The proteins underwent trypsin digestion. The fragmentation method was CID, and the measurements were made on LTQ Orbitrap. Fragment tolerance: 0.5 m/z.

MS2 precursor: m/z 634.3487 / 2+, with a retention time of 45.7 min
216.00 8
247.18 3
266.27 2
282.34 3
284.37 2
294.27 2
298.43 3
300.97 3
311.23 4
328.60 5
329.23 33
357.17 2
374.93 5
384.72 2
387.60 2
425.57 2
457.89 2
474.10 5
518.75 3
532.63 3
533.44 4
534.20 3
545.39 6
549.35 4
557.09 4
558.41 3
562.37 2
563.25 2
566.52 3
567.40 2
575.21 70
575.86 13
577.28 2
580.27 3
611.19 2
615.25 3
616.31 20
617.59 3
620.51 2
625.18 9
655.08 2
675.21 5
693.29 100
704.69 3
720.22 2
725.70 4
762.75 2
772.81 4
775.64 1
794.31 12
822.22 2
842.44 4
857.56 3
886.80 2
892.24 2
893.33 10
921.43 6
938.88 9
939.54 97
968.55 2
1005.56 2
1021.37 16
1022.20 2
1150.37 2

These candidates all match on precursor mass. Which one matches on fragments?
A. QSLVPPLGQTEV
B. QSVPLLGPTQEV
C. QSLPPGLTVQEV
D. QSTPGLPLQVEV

QSLPPGLTVQEV, labeled C.

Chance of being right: 0.98
Annotated peaks:
- 247.18: y2
- 374.93: y3
- 474.10: y4
- 575.21: y5
- 842.44: y8
- 939.54: y9
- 216.00: b2
- 329.23: b3
- 580.27: b6
- 693.29: b7
- 794.31: b8
- 893.33: b9
- 1021.37: b10
- 1150.37: b11
- 921.43: y9-H2O
- 311.23: b3-H2O
- 675.21: b7-H2O
- 300.97: a3
- 625.18: p-H2O++
- 1022.20: b10 isotope